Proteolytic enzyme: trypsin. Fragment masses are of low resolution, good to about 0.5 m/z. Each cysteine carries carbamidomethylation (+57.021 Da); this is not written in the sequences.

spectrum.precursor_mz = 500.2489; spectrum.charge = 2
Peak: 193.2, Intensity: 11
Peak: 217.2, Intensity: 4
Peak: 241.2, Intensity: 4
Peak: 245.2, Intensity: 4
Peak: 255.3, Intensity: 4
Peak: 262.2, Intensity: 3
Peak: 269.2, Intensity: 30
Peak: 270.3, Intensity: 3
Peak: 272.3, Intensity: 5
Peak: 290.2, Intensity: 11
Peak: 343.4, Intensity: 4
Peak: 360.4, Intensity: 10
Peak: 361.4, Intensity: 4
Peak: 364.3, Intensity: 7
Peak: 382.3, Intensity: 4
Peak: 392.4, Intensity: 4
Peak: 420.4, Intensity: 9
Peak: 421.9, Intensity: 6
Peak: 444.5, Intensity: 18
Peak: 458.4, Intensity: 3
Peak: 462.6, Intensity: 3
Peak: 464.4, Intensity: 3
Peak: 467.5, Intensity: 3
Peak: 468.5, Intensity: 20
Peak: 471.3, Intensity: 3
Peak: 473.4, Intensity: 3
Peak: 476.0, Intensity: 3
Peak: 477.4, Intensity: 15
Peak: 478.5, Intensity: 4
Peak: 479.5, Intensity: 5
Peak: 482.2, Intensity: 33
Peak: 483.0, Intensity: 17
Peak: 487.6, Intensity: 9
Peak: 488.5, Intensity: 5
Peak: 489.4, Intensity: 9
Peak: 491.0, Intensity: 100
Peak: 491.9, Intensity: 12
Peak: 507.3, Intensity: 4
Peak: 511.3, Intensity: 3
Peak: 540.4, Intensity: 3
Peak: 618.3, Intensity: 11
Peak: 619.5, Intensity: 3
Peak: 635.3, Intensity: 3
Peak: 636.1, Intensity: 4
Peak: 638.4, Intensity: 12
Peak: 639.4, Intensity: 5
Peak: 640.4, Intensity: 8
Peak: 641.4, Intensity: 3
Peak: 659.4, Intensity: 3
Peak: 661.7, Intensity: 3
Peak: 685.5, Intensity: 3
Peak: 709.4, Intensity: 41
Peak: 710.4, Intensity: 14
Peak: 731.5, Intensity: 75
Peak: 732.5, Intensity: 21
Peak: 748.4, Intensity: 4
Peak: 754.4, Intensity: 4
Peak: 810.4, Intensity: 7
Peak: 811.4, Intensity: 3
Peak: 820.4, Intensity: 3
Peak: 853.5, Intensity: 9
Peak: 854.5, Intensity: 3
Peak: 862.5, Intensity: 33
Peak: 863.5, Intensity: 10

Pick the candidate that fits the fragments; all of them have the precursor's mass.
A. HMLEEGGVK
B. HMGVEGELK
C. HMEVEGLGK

Final answer: A, HMLEEGGVK. Matched fragment ions of the b and y series: 12 for A, 4 for B and 4 for C.

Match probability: 0.99
Annotated peaks: 241.2 a(2)+ | 245.2 y(5)++ | 269.2 b(2)+ | 343.4 y(4)-NH3+ | 360.4 y(4)+ | 382.3 b(3)+ | 471.3 y(5)-H2O+ | 489.4 y(5)+ | 491.0 prec-H2O++ | 511.3 b(4)+ | 618.3 y(6)+ | 619.5 y(6)+ M+1 | 640.4 b(5)+ | 641.4 b(5)+ M+1 | 731.5 y(7)+ | 732.5 y(7)+ M+1 | 754.4 b(7)+ | 853.5 b(8)+ | 854.5 b(8)+ M+1 | 862.5 y(8)+ | 863.5 y(8)+ M+1